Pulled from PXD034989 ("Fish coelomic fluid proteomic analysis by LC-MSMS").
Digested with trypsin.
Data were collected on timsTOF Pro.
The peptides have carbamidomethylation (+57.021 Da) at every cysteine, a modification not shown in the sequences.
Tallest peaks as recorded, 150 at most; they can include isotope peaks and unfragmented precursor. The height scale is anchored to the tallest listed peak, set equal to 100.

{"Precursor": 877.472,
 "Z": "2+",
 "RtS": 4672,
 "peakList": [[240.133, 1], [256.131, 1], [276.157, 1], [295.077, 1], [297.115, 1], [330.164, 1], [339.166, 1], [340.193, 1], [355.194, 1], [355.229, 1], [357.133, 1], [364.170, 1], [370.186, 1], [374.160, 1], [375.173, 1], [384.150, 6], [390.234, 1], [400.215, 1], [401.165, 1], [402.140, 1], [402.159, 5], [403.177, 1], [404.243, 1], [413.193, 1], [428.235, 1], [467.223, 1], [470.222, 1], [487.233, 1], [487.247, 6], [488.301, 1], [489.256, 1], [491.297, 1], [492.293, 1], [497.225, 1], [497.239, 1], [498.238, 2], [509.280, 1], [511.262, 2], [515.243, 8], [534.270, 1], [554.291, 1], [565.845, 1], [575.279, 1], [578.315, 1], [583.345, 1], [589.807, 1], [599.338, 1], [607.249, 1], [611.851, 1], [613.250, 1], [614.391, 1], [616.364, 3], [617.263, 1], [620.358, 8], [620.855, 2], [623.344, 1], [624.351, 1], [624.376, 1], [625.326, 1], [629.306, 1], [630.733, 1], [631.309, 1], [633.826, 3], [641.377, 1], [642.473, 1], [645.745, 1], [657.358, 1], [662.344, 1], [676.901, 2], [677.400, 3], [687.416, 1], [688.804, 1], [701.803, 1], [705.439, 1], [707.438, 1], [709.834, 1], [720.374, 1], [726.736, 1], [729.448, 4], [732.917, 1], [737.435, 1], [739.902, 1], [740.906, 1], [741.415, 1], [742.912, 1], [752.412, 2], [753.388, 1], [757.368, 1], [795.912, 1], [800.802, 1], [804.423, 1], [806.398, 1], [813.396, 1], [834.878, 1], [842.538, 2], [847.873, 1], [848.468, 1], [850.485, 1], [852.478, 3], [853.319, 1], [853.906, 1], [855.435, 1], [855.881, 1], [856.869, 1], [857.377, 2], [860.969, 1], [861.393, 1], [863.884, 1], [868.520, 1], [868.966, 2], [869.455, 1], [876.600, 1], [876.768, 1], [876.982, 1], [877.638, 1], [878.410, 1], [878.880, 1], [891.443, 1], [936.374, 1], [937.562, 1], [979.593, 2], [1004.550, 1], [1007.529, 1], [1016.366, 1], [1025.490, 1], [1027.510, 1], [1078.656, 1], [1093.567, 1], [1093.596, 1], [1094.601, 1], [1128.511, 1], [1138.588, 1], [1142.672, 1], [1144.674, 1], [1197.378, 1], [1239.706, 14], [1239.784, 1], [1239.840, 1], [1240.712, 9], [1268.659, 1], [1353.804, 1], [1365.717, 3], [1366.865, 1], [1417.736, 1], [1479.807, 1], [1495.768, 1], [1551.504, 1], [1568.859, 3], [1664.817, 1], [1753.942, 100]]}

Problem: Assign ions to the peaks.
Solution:
  276.157 y2
  488.301 y4
  616.364 y5
  729.448 y6
  842.538 y7
  979.593 y8
  1142.672 y9
  1239.706 y10
  620.358 y10²⁺
  676.901 y11²⁺
  1568.859 y13
  402.159 b5
  515.243 b6
  1025.490 b10
  1138.588 b11
  633.826 b12²⁺
  1365.717 b13
  739.902 b14²⁺
  804.423 b15²⁺
  599.338 y5-NH3
  611.851 y10-NH3²⁺
  732.917 y12-NH3²⁺
  384.150 b5-H2O
  497.239 b6-H2O
  795.912 b15-NH3²⁺
  487.247 a6
  868.966 p-NH3²⁺
  1753.942 p
  330.164 SEI internal
  492.293 HIIQ internal
  511.262 IPYH internal
  624.351 PYHII internal
  752.412 PYHIIQ internal
  620.855 y10²⁺+i
  677.400 y11²⁺+i
  1240.712 y10+i

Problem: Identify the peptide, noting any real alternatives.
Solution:
1. GGASEIPYHIIQVLEK | 99%

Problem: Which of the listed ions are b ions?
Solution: b5, b6, b10, b11, b12, b13, b14 and b15.